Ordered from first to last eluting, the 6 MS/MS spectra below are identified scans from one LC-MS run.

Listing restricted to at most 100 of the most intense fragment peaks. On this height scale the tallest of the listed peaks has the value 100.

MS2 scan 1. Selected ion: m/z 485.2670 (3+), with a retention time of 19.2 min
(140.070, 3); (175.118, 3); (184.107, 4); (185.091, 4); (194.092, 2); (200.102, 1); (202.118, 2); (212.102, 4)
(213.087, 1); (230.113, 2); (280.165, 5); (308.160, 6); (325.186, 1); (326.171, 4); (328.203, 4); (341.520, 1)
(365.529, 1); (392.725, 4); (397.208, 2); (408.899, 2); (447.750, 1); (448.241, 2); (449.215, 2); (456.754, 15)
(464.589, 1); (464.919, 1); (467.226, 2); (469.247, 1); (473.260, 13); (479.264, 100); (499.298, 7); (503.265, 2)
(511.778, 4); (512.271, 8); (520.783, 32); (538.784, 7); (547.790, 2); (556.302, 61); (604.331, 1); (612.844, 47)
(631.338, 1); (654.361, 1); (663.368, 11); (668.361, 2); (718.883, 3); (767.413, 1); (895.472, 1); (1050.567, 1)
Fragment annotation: p-H2O+++ at 479.264 | y9++ at 556.302 | y10++ at 612.844 | y8++ at 520.783 | y7++ at 456.754 | y11++ at 663.368 | y8-NH3++ at 512.271 | y4 at 499.298 | y6++ at 392.725 | y8-H2O++ at 511.778 | y5++ at 328.203 | b2-H2O at 212.102 | b3-NH3 at 326.171 | y1 at 175.118 | y9-NH3++ at 547.790 | b4-NH3 at 397.208 | b2 at 230.113 | y7-NH3++ at 448.241 | y10+++ at 408.899 | a2 at 202.118 | b2-NH3 at 213.087 | b11-H2O++ at 631.338 | y7-NH3 at 895.472 | y11-H2O++ at 654.361 | y10-NH3++ at 604.331 | y6-NH3 at 767.413 | b3-H2O at 325.186 | y7-H2O++ at 447.750 | AQ internal at 200.102 | b8-H2O++ at 469.247
Putative IDs:
* QTLAQQERPVQR - 0.99
Modifications: none
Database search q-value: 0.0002

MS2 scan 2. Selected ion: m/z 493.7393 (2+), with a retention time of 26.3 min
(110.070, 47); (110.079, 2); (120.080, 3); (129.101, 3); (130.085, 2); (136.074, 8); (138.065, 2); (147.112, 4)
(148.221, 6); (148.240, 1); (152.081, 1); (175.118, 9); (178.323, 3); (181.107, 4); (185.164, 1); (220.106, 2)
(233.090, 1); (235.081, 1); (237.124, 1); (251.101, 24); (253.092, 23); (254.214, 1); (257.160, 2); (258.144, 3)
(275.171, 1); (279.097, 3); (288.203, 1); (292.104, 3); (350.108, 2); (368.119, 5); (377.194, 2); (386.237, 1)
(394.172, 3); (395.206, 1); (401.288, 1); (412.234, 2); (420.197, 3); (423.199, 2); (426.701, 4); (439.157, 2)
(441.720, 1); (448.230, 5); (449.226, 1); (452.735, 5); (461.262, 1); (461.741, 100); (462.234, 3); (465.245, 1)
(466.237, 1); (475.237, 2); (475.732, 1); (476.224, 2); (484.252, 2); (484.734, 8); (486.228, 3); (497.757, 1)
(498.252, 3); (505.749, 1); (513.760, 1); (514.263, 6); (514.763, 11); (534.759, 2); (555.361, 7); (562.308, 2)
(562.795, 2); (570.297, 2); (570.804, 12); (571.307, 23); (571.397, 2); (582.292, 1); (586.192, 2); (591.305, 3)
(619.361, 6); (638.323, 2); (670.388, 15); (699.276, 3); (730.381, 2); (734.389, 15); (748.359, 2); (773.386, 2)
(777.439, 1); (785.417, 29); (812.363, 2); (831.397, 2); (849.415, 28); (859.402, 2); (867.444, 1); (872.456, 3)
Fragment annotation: p-CH4SO++ at 461.741 | H immonium at 110.070 | y7-CH4SO at 785.417 | y7 at 849.415 | b2 at 253.092 | y6-CH4SO at 670.388 | y6 at 734.389 | y1 at 175.118 | p-H2O++ at 484.734 | y5-CH4SO at 555.361 | y5 at 619.361 | b3 at 368.119 | b6 at 699.276 | b5 at 586.192 | b4 at 439.157 | b3-H2O at 350.108 | b7-CH4SO at 748.359 | b7 at 812.363 | y7-H2O at 831.397 | b2-H2O at 235.081 | y3 at 401.288 | y2 at 288.203
Putative IDs:
* HDDAM(+15.99)LLR - 0.99
Modifications: oxidation on M5
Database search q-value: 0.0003

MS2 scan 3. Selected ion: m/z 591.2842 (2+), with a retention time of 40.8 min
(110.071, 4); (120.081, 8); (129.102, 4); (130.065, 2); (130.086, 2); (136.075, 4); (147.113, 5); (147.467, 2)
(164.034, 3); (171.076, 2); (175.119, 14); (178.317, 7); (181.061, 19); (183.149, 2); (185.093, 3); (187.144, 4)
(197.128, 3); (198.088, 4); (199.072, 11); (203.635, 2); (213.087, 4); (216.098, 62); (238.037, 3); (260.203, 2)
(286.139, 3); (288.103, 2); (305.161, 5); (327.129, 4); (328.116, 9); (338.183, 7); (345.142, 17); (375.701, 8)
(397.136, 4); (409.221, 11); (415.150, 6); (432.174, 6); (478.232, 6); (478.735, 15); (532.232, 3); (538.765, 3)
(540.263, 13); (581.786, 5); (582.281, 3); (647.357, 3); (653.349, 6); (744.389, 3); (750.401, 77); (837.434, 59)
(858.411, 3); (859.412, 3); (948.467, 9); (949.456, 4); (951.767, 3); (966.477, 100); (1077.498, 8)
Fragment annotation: y8 at 966.477 | y6 at 750.401 | b2 at 216.098 | y7 at 837.434 | b3 at 345.142 | y1 at 175.119 | y4 at 540.263 | b2-NH3 at 199.072 | y3 at 409.221 | y8-H2O at 948.467 | b3-NH3 at 328.116 | y9-NH3 at 1077.498 | y6++ at 375.701 | y2 at 338.183 | b4 at 432.174 | y5 at 653.349 | b4-NH3 at 415.150 | y8-NH3 at 949.456 | b2-H2O at 198.088 | Y immonium at 136.075 | b3-H2O at 327.129 | y9-H2O++ at 538.765 | p-H2O++ at 582.281 | SP internal at 185.093
Putative IDs:
* SQESPIMAYR - 0.99
Modifications: none
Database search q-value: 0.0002

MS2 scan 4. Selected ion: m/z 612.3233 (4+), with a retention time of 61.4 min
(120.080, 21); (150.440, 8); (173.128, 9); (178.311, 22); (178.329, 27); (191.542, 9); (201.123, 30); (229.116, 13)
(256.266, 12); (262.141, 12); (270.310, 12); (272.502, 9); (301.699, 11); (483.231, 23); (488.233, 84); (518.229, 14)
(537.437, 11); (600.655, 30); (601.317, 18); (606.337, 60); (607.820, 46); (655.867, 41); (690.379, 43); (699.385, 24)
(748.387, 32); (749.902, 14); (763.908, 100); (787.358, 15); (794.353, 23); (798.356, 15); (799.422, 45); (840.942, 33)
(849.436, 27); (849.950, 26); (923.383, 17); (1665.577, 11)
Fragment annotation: b14++ at 763.908 | y4 at 488.233 | b11++ at 606.337 | p-H2O++++ at 607.820 | b15++ at 799.422 | b13-H2O++ at 690.379 | b12++ at 655.867 | b16-H2O++ at 840.942 | y6 at 748.387 | y7 at 849.436 | b16++ at 849.950 | b13++ at 699.385 | F immonium at 120.080 | y5 at 601.317 | y2 at 262.141
Putative IDs:
* RPSSQFLRPAAVSEATFLPEDK - 0.90
Modifications: none
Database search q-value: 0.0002

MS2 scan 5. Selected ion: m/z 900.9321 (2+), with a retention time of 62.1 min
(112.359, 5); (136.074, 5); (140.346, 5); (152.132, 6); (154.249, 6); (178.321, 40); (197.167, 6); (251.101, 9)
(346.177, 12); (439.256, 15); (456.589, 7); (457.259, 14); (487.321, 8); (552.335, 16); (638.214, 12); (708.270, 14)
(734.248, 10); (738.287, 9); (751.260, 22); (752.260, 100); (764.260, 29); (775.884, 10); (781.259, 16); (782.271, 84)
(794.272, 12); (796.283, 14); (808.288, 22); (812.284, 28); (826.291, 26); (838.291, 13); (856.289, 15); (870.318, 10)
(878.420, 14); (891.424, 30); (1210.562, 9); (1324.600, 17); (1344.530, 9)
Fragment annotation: y11 at 1324.600 | b3-H2O at 346.177 | y13++ at 775.884 | b2 at 251.101 | y10 at 1210.562 | y5 at 487.321 | Y immonium at 136.074
Putative IDs:
* YSLLNC(+125.05)DDHQGVLAK - 0.90
Modifications: N-ethylmaleimide on C6
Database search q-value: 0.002

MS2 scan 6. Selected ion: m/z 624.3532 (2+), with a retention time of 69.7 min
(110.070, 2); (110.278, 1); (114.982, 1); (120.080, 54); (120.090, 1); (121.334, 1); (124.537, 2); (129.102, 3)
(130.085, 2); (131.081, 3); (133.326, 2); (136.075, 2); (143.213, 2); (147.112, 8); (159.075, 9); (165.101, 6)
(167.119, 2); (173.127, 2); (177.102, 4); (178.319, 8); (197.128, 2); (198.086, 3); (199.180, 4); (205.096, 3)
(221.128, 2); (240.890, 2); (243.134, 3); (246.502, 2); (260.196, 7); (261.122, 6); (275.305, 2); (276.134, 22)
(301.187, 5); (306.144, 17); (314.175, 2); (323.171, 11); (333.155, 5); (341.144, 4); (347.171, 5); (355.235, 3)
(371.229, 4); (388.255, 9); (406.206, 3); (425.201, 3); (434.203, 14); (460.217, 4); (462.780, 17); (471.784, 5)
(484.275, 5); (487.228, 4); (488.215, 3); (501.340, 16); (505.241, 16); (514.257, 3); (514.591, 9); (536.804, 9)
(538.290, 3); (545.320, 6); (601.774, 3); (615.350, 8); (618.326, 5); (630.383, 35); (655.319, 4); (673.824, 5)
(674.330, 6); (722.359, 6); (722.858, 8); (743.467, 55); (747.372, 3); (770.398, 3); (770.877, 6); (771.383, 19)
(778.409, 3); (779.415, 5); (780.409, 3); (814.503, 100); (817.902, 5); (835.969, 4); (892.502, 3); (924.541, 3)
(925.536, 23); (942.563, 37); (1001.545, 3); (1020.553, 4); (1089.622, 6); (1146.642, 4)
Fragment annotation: y7 at 814.503 | y6 at 743.467 | F immonium at 120.080 | y8 at 942.563 | y5 at 630.383 | y8-NH3 at 925.536 | FQ internal at 276.134 | b3 at 306.144 | y8-H2O++ at 462.780 | y4 at 501.340 | b5 at 505.241 | b4 at 434.203 | y3 at 388.255 | b2 at 159.075 | y9-NH3++ at 536.804 | y1 at 147.112 | p-H2O++ at 615.350 | y2 at 260.196 | y9++ at 545.320 | y9 at 1089.622 | FQA internal at 347.171 | GFQ internal at 333.155 | b6 at 618.326 | IELQ internal at 484.275 | y8++ at 471.784 | b5-H2O at 487.228 | y3-NH3 at 371.229 | GF-CO internal at 177.102 | y10 at 1146.642 | b7 at 747.372 | y1-H2O at 129.102 | GF internal at 205.096 | a2 at 131.081 | LQL internal at 355.235 | IE internal at 243.134 | a4 at 406.206 | y8-H2O at 924.541 | b5-NH3 at 488.215 | y1-NH3 at 130.085
Putative IDs:
* TGFQAIELQLK - 0.99
Modifications: none
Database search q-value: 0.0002

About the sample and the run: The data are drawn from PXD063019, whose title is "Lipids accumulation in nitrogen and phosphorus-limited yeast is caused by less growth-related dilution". The study's record names Yarrowia lipolytica and Rhodotorula toruloides. Proteins were proteolysed with trypsin. MS2 fragmentation method: HCD.